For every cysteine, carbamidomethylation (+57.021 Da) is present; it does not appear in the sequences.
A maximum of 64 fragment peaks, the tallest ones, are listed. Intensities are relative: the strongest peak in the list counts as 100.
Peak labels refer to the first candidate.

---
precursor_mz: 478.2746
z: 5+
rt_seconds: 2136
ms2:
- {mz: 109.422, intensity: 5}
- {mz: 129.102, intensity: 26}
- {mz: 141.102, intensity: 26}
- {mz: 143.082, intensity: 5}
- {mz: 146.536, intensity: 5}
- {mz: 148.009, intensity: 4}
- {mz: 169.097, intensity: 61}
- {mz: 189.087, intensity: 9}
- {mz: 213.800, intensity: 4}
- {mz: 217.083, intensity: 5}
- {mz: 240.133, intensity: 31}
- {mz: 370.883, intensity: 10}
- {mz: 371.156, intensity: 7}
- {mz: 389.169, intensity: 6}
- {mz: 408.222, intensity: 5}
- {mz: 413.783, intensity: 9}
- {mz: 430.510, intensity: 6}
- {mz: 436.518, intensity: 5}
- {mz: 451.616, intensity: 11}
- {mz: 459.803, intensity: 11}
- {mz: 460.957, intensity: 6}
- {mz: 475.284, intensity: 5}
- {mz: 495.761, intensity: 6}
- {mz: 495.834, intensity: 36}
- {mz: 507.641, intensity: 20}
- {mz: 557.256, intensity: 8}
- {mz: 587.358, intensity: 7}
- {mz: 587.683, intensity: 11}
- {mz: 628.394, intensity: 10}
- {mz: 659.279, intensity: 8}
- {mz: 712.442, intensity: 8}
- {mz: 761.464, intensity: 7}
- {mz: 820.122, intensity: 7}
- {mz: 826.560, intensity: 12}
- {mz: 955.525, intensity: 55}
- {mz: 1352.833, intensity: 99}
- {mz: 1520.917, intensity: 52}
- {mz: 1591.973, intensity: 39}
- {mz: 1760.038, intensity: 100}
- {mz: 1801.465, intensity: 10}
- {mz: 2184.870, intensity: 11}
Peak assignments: 826.560 [y7], 413.783 [y7²⁺], 628.394 [y11²⁺], 1352.833 [y12 +P], 451.616 [y12³⁺], 712.442 [y13²⁺ +A], 1520.917 [y14 +P], 507.641 [y14³⁺], 1591.973 [y15 +A], 1760.038 [y17 +PA], 587.358 [y17³⁺], 217.083 [b2 +SE], 389.169 [b4 +TA], 557.256 [b6 +PA], 371.156 [b4-H2O], 189.087 [a2], 141.102 [AP-CO internal], 143.082 [AA internal], 169.097 [AP internal], 240.133 [APA internal], 408.222 [PAAPA internal]
Best candidate: SETAPAAPAAPAPAEKTPVKKKAR [90%]
PTMs: none | Mass error: +1.4 ppm | Share of listed intensity explained: 69% | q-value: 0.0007 | Protein: Histone H1.4 (H1-4, P43274) | Residues: 2-25 | Taxon: Mus musculus | Observed mass: 2386.337 Da | Stretches of unproven order: S1-E2, T3-A4, P5-A6, P8-A9, A14-T17, P18-R24

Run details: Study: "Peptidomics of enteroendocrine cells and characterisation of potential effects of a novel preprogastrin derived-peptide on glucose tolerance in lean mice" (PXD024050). Taxonomy: Mus musculus. Note that the peptides were measured with no protease digestion. Acquisition was done on Q Exactive.